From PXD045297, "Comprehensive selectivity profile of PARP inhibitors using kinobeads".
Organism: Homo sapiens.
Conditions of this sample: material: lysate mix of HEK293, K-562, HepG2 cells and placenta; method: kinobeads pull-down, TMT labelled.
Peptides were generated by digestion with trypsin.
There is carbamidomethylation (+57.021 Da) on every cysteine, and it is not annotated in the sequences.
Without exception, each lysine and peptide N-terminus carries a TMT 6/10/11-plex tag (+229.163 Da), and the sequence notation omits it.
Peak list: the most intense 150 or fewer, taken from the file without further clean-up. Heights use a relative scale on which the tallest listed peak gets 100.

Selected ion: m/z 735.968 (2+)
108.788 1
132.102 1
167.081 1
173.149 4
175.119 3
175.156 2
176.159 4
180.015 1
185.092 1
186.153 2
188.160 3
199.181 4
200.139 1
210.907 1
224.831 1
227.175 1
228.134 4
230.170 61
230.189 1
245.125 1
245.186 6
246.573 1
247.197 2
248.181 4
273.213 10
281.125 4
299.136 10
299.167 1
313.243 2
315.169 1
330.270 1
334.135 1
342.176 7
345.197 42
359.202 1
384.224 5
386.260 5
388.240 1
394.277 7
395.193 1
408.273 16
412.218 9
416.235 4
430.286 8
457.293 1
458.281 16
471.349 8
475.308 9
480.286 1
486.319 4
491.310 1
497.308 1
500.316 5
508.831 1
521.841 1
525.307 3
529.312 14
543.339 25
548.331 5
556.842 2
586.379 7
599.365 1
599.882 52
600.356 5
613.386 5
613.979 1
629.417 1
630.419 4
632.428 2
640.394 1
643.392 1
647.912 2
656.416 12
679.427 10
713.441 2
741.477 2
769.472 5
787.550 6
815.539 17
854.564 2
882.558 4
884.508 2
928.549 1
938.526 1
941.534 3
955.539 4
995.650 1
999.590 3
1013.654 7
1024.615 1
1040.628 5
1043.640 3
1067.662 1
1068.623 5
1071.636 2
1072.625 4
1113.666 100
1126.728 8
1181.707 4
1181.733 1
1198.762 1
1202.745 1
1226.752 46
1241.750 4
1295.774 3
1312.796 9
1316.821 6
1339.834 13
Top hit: DIKPSNILL 30%; else DLKPSNLLL 30%; else DLKPSNLLI 30%
Peaks accounted for (first sequence):
  132.102 y1
  245.186 y2
  1013.654 y7
  1126.728 y8
  345.197 b1
  458.281 b2
  815.539 b3
  500.316 b5^2
  1113.666 b6
  1226.752 b7
  1339.834 b8
  227.175 y2-H2O
  995.650 y7-H2O
  491.310 b5-H2O^2
  548.331 b6-H2O^2
  430.286 a2
  787.550 a3
  1198.762 a7
  281.125 internal PSN-H2O
  299.136 internal PSN
  315.169 internal SNI
  412.218 internal PSNI
  230.170 cleaved tag